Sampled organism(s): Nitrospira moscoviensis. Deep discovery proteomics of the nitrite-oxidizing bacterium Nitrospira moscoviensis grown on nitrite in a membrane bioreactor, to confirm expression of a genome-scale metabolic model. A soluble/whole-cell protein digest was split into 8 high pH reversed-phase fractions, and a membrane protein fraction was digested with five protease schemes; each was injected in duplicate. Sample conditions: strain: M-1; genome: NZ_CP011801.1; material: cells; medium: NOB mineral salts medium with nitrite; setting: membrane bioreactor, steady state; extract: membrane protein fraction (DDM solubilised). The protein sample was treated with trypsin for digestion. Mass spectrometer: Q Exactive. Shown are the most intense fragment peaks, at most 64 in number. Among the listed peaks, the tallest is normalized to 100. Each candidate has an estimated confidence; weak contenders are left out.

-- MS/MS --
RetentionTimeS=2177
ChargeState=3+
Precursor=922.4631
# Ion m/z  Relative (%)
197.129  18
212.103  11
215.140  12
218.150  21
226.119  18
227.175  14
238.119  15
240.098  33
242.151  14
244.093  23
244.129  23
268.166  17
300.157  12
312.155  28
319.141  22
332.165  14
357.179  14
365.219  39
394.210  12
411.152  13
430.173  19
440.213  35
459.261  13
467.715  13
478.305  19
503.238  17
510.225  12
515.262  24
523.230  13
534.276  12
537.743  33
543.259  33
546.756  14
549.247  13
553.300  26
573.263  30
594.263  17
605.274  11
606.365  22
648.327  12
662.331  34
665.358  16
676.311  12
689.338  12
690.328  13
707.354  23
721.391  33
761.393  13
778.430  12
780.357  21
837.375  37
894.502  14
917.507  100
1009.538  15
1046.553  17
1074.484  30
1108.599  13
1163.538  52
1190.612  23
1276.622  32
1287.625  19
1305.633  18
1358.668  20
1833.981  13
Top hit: (pyro)-QQEDKPAGPASALLADGSEPVDQIFAK [99%]
Mods: cyclisation to pyroglutamate on the N-terminus
Theoretical neutral mass: 2764.3556 Da
Mass error: +4.3 ppm
Bond coverage: 17 of 26
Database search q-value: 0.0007
Source protein: Putative dihem cytochrome c (NITMOv2_3642, A0A0K2GGR8)
Species: Nitrospira moscoviensis
Neutral mass: 2764.367 Da
Order not shown by the fragments: Q1-Q2, E3-A7, L14-A15, G17-S18, P20-V21, A26-K27
Ions assigned: 218.150 -> y(2) +AK | 365.219 -> y(3) +F | 478.305 -> y(4) +I | 606.365 -> y(5) +Q | 721.391 -> y(6) +D | 917.507 -> y(8) +PV | 459.261 -> y(8) 2+ | 1046.553 -> y(9) +E | 1190.612 -> y(11) +GS | 1305.633 -> y(12) +D | 240.098 -> b(2) +(pyro)-QQ | 780.357 -> b(7) | 837.375 -> b(8) +G | 467.715 -> b(9) 2+ +P | 503.238 -> b(10) 2+ +A | 546.756 -> b(11) 2+ +S | 1163.538 -> b(12) +A | 1276.622 -> b(13) +L | 515.262 -> y(9)-NH3 2+ | 1287.625 -> y(12)-H2O | 1358.668 -> y(13)-H2O | 594.263 -> b(5)-H2O | 1074.484 -> b(11)-H2O | 537.743 -> b(11)-H2O 2+ | 573.263 -> b(12)-H2O 2+ | 212.103 -> a(2) | 197.129 -> internal PV | 226.119 -> internal PAG | 227.175 -> internal LL | 242.151 -> internal QI | 244.093 -> internal DQ | 244.129 -> internal DK | 300.157 -> internal LAD | 312.155 -> internal PVD | 357.179 -> internal DQI | 394.210 -> internal PAGPA | 440.213 -> internal PVDQ | 553.300 -> internal PVDQI